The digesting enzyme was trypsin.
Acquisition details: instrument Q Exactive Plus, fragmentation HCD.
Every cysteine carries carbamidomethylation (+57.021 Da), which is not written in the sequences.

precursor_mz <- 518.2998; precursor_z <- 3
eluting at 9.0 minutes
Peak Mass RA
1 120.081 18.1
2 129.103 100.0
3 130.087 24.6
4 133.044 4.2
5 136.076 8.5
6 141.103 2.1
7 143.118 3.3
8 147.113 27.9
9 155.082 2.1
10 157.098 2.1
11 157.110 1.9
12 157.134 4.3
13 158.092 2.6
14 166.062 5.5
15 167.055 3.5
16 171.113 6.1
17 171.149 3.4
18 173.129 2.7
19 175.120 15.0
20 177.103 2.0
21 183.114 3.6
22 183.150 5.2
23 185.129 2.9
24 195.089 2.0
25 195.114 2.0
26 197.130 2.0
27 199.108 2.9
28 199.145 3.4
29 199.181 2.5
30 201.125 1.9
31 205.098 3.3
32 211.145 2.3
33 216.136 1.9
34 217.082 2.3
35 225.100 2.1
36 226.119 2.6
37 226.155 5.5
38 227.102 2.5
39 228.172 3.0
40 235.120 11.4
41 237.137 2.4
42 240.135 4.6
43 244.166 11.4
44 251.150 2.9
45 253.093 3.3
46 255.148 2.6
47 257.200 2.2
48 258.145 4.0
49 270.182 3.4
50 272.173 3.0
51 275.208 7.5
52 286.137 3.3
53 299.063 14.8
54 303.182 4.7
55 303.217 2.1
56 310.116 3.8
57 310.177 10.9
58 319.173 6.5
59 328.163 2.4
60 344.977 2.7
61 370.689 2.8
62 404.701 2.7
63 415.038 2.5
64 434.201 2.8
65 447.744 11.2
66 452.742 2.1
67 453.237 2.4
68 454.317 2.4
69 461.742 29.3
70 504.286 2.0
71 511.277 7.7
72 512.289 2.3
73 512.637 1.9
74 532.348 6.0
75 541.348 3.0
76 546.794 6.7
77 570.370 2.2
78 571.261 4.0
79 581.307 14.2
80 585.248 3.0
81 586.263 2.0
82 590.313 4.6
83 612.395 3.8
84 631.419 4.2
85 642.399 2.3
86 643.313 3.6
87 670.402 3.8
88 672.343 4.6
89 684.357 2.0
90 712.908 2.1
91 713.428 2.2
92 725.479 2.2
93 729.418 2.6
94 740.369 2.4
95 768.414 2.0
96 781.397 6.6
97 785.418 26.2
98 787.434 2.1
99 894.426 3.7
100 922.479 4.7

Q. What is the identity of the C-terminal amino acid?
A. Lysine [K].

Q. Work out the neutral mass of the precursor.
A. Multiplying (m/z − 1.00728) by 3 gives a neutral mass of 1551.878 Da.

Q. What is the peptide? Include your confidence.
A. {"RLAISEDHVASVKK": "very high, 99%"}

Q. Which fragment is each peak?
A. 129.103 is y1-H2O | 461.742 is b8 2+ | 147.113 is y1 | 785.418 is b7 | 130.087 is y1-NH3 | 581.307 is b11-H2O 2+ | 511.277 is b9 2+ | 275.208 is y2 | 546.794 is b10 2+ | 532.348 is y5 | 922.479 is b8 | 240.135 is internal VAS-H2O | 590.313 is b11 2+ | 631.419 is y6 | 258.145 is internal VAS | 541.348 is b5 | 454.317 is b4 | 257.200 is y2-H2O | 452.742 is b8-H2O 2+

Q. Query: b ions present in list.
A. b4, b5, b7, b8, b9, b10 and b11.

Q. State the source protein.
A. Echinoderm microtubule-associated protein-like 4 (EML4, Q9HC35), residues 51 to 64.